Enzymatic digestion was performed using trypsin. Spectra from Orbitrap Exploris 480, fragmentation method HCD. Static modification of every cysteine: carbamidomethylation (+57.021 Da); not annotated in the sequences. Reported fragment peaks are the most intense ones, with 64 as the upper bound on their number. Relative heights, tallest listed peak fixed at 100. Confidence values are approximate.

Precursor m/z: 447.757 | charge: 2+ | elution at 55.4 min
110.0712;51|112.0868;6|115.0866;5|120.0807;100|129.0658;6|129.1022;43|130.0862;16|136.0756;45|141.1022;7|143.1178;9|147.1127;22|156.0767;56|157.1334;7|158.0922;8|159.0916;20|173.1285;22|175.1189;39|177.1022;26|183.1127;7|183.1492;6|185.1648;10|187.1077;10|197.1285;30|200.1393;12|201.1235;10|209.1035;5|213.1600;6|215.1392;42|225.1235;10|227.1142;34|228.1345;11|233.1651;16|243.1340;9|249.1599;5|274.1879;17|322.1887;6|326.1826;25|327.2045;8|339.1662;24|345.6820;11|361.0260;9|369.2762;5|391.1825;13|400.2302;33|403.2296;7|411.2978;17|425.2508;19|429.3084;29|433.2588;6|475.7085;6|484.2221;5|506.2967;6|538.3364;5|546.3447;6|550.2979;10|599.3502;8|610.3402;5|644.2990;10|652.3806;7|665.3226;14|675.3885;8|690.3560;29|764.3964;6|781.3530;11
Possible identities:
- ELNLVVAH - 99%
Chemical formula: C40H67N11O12
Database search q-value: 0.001
Observed mass: 893.499 Da
Stretches of unproven order: E1-L2
Identified fragments:
110.0712;51 (imm H)|112.0868;6 (none)|115.0866;5 (none)|120.0807;100 (none)|129.0658;6 (none)|129.1022;43 (none)|130.0862;16 (none)|136.0756;45 (none)|141.1022;7 (none)|143.1178;9 (none)|147.1127;22 (none)|156.0767;56 (y1)|157.1334;7 (none)|158.0922;8 (none)|159.0916;20 (none)|173.1285;22 (none)|175.1189;39 (none)|177.1022;26 (none)|183.1127;7 (none)|183.1492;6 (none)|185.1648;10 (none)|187.1077;10 (none)|197.1285;30 (none)|200.1393;12 (none)|201.1235;10 (none)|209.1035;5 (y2-H2O)|213.1600;6 (none)|215.1392;42 (a2)|225.1235;10 (b2-H2O)|227.1142;34 (y2)|228.1345;11 (none)|233.1651;16 (none)|243.1340;9 (b2)|249.1599;5 (none)|274.1879;17 (none)|322.1887;6 (none)|326.1826;25 (y3)|327.2045;8 (internal NLV)|339.1662;24 (b3-H2O)|345.6820;11 (none)|361.0260;9 (none)|369.2762;5 (none)|391.1825;13 (none)|400.2302;33 (none)|403.2296;7 (none)|411.2978;17 (none)|425.2508;19 (y4)|429.3084;29 (none)|433.2588;6 (none)|475.7085;6 (none)|484.2221;5 (none)|506.2967;6 (none)|538.3364;5 (y5)|546.3447;6 (none)|550.2979;10 (none)|599.3502;8 (none)|610.3402;5 (none)|644.2990;10 (none)|652.3806;7 (y6)|665.3226;14 (none)|675.3885;8 (none)|690.3560;29 (none)|764.3964;6 (none)|781.3530;11 (none)